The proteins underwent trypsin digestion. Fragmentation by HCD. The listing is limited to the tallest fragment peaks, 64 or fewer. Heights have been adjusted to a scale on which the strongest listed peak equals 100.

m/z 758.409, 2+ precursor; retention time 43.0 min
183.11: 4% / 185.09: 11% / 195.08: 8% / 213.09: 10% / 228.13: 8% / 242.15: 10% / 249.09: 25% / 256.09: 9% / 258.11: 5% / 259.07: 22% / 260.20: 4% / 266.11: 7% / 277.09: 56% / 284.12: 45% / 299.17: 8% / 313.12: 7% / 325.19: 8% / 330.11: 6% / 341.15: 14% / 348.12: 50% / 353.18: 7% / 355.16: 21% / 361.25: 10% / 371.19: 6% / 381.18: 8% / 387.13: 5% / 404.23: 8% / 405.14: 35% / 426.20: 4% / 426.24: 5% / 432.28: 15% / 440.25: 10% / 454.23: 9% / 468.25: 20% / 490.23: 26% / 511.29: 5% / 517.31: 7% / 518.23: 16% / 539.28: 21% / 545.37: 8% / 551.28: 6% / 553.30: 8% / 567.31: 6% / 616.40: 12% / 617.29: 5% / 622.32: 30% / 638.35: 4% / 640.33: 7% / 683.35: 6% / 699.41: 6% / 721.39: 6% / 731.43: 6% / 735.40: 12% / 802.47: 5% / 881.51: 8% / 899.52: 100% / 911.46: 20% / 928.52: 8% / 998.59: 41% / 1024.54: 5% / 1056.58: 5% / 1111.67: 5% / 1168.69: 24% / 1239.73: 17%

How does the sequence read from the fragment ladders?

Precursor neutral mass is 1514.803 Da (m/z 758.409, charge state 2+).

y ions, from the C-terminus, starting at water plus a proton (19.018):
y2 260.20: +241.18 = a gap that may be K + L/I (this step gives no order)
y3 361.25: +101.05 = T
y4 432.28: +71.03 = A
y5 545.37: +113.09 = L/I
y6 616.40: +71.03 = A
y7 731.43: +115.03 = D
y8 802.47: +71.04 = A
y9 899.52: +97.05 = P
y10 998.59: +99.07 = V
y11 1111.67: +113.08 = L/I
y12 1168.69: +57.02 = G
y13 1239.73: +71.04 = A
Remainder from the last y ion to MH+: 276.08 = a gap that may be E + M(+15.99) (this step gives no order)

b series | from N-terminus | start H+ (1.007):
b2 277.09: +276.08 = a gap that may be E + M(+15.99) (this step gives no order)
b3 348.12: +71.03 = A
b4 405.14: +57.02 = G
b5 518.23: +113.09 = L/I
b6 617.29: +99.06 = V

That gives (276.08 Da)AGLVPADALAT(241.18 Da); these steps do not settle the rest. L = Leu or Ile.

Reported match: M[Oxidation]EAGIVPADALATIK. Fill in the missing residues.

M[Oxidation]E weighs 276.078, for the gap of 276.08.
IK weighs 241.179, for the gap of 241.18.
The peptide's calculated mass is 1514.801 Da.

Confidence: 99%
Peak identities:
260.20 y2 +IK
361.25 y3 +T
432.28 y4 +A
545.37 y5 +L
616.40 y6 +A
731.43 y7 +D
802.47 y8 +A
899.52 y9 +P
998.59 y10 +V
1111.67 y11 +I
1168.69 y12 +G
1239.73 y13 +A
277.09 b2 +M[Oxidation]E
348.12 b3 +A
405.14 b4 +G
518.23 b5 +I
617.29 b6 +V
881.51 y9-18
213.09 b2-64
259.07 b2-18
284.12 b3-64
330.11 b3-18
341.15 b4-64
387.13 b4-18
454.23 b5-64
553.30 b6-64
721.39 b8-64
249.09 a2
490.23 a5
242.15 int AGI
258.11 int EAG
355.16 int PADA
371.19 int EAGI
468.25 int PADAL
539.28 int PADALA
Likely also present: RPDLNSIDLEGATQM[Oxidation]VIGTAR [z=3] - y4 404.23, y5 517.31, b6 683.35, b8 911.46, b9 1024.54